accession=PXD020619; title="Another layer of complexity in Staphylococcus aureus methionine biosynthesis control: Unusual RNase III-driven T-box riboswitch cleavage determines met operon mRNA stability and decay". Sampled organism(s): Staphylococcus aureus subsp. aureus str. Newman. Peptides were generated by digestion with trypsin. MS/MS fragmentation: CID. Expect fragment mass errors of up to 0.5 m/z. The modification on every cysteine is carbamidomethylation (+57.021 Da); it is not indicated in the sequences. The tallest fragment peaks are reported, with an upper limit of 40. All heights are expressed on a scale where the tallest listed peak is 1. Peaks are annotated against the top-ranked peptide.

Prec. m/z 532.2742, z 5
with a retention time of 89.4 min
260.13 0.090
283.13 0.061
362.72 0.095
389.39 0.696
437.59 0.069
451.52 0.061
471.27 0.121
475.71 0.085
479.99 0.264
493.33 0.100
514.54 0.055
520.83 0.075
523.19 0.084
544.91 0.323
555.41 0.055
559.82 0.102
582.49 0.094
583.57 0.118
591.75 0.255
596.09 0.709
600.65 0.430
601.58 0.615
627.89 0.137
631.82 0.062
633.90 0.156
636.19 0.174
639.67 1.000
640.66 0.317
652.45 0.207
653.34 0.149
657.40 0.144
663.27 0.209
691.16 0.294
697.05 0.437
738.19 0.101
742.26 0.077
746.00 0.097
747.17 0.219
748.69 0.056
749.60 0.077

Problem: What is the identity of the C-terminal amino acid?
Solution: It is arginine (R).

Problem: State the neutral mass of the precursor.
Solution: The neutral mass is 2656.335 Da, from (m/z − 1.00728) × 5.

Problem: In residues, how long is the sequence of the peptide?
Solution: 22 residues long.

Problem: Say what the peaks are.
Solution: 260.13 -> b2 | 544.91 -> y13^3+ | 582.49 -> y14^3+ | 583.57 -> y9^2+ | 601.58 -> y15^3+ | 639.67 -> y16^3+ | 663.27 -> y17^3+ | 697.05 -> y18^3+ or y11^2+ | 742.26 -> b6 | 746.00 -> y19^3+ | 747.17 -> b13^2+

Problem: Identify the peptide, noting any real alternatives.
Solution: VCYFTANGITHIDYKDTELLKR
Certainty: secure

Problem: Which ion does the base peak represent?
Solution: m/z 639.67 corresponds to y16^3+, i.e. the last 16 residues (NGITHIDYKDTELLKR), charge 3+.

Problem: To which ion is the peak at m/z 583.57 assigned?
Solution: That's y9^2+ at m/z 583.57, in other words the last 9 residues (YKDTELLKR), charge 2+.

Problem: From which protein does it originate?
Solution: Small ribosomal subunit protein bS18 (rpsR, A6QE49), residues 15 to 36.